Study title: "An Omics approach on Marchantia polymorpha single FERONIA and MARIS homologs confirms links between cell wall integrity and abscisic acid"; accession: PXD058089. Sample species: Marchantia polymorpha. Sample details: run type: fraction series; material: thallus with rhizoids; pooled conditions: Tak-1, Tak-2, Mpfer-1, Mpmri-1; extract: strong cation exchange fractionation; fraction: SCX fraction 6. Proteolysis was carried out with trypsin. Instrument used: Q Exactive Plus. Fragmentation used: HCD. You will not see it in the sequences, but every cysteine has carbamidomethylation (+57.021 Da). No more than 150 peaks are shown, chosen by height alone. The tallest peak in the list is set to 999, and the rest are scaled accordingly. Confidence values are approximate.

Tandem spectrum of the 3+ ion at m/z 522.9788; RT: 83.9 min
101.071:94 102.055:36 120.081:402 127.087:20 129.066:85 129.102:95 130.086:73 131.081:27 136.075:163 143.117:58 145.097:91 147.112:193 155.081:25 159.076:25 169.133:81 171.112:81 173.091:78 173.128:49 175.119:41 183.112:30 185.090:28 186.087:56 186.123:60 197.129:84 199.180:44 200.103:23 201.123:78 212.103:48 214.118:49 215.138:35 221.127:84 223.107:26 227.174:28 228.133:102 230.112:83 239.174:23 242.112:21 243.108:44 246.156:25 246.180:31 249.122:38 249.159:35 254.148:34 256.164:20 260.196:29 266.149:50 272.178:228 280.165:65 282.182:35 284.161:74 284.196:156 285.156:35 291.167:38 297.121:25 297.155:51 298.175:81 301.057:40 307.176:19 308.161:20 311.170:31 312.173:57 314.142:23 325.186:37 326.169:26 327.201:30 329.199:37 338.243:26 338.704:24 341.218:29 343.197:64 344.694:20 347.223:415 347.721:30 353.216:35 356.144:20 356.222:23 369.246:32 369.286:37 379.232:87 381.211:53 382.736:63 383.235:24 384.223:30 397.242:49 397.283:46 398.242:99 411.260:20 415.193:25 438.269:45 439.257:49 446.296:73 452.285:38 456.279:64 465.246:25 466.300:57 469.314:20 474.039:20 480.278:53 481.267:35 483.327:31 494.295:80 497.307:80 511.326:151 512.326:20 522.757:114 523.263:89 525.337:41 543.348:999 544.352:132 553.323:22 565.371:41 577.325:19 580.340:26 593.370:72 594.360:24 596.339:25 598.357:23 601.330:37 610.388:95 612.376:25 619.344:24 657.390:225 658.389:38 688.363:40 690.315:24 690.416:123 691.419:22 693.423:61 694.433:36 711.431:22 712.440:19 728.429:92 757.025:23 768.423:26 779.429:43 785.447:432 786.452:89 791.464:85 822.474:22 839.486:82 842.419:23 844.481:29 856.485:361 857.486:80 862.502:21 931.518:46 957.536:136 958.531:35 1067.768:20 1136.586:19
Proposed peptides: {"LGLLNVTAGANPVSIK": "99%"}
Mods: none | Matched intensity: 63% | Bond coverage: 14 of 15 | Observed mass: 1565.915 Da | Stretches of unproven order: L1-G2
Labelled peaks:
mz,ion
147.112,y1
260.196,y2
347.223,y3
446.296,y4
543.348,y5
272.178,y5^2+
657.390,y6
329.199,y6^2+
728.429,y7
785.447,y8
856.485,y9
957.536,y10
171.112,b2
284.196,b3
397.283,b4
511.326,b5
610.388,b6
711.431,b7
839.486,b9
129.102,y1-18
130.086,y1-17
215.138,y4-17^2+
525.337,y5-18
768.423,y8-17
384.223,y8-18^2+
494.295,b5-17
593.370,b6-17
693.423,b7-18
822.474,b9-17
143.117,a2
369.286,a4
483.327,a5
101.071,int AG-28
129.066,int AG
145.097,int TA-28
155.081,int TA-18
169.133,int PV-28
173.091,int TA
173.128,int VT-28
183.112,int VT-18
186.087,int AN
186.123,int NV-28
197.129,int PV
199.180,int LL-28
200.103,int AGA
201.123,int VT
212.103,int NP
214.118,int NV
227.174,int LL
228.133,int LN
230.112,int TAG
243.108,int GAN
266.149,int PVS-18
284.161,int PVS
311.170,int NPV
327.201,int LNV
341.218,int LLN
397.242,int PVSI
512.326,b5 13C
544.352,y5 13C
658.389,y6 13C
712.440,b7 13C
786.452,y8 13C
857.486,y9 13C
958.531,y10 13C